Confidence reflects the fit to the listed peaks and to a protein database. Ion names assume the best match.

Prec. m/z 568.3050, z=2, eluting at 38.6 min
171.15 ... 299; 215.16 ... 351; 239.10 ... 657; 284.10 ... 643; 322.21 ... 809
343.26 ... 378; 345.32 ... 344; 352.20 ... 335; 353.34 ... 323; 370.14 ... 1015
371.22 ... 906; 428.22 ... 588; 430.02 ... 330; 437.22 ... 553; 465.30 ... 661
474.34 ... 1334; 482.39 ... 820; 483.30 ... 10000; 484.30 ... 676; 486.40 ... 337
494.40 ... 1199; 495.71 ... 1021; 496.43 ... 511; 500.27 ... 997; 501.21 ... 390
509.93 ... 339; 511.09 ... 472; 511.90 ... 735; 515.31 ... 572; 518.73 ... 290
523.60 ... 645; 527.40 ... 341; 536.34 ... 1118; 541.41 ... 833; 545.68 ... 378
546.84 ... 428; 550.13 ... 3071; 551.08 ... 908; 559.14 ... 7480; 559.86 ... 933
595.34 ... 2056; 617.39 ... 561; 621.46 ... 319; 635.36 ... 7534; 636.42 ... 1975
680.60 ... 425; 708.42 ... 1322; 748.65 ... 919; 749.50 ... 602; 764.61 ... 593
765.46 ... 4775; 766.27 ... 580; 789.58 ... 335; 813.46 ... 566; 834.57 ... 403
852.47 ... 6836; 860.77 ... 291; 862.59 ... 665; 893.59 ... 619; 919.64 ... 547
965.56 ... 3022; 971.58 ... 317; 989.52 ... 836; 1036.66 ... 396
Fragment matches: y4 at 494.40, y5 +T at 595.34, y6 +L at 708.42, y7 +G at 765.46, y8 +S at 852.47, y9 +L at 965.56, y9(2+) at 483.30, y10 +A at 1036.66, b2 +VA at 171.15, b5 +LSG at 428.22, b6 +L at 541.41, b8 +TM[+15.9949] at 789.58, b10 +AE at 989.52, y9-H2O(2+) at 474.34, b10-H2O at 971.58, a4 at 343.26, precursor-H2O(2+) at 559.14, y7 13C at 766.27
Top candidate: VALSGLTM[+15.9949]AEK
Probability correct: 99%
Competing matches: none
Modifications: oxidation on M8
Theoretical neutral mass: 1134.5955 Da
Mass error: -0.0 ppm
Explained intensity: 53%
Bond coverage: 9 of 10
Order not fixed by the main ion series: A9-E10

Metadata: Recorded for this sample: organism: groundwater microbial community; material: filtered groundwater biomass; setting: high-CO2 cold-water geyser groundwater; extract: SDS protein extract, in-gel tryptic digest. Protein cleavage by trypsin. Spectra were acquired by CID fragmentation; the instrument was LTQ Orbitrap Elite. MS2 resolution: low (0.5 m/z tolerance).